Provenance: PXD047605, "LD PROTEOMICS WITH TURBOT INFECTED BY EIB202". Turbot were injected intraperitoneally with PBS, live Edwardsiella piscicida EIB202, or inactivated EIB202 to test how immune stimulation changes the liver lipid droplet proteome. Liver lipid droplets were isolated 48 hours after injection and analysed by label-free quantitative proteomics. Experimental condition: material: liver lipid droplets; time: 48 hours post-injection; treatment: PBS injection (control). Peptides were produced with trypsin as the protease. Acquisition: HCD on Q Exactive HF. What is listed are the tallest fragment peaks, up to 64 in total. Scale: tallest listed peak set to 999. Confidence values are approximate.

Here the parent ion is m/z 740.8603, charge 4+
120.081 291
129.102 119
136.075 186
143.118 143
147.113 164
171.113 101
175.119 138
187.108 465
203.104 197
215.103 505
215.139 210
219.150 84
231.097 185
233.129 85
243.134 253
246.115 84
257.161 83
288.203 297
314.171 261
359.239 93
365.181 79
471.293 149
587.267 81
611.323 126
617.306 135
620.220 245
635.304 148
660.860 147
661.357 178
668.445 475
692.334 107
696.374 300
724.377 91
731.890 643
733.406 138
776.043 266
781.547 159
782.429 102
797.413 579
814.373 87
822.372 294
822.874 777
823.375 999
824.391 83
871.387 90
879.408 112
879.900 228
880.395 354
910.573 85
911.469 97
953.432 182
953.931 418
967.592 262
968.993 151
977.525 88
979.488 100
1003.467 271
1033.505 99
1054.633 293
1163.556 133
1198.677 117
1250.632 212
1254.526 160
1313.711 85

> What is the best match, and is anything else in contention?
LETSGFPYEDDIMAAVQNAHDGKPVQK
Match confidence: 0.99
Alternative assignments: n/a

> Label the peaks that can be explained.
120.081 -> imm(F); 129.102 -> y1-H2O; 136.075 -> imm(Y); 147.113 -> y1; 215.139 -> a2; 243.134 -> b2; 257.161 -> y2-H2O; 471.293 -> y4; 611.323 -> y11(2+); 620.220 -> int(PYEDD); 635.304 -> b6; 660.860 -> y12(2+); 661.357 -> y12(2+) iso1; 696.374 -> y13(2+); 731.890 -> y14(2+); 776.043 -> y21(3+); 797.413 -> y15(2+); 911.469 -> y17(2+); 1033.505 -> y19(2+); 1163.556 -> y21(2+); 1254.526 -> b11

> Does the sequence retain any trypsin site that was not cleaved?
Missed sites: 0.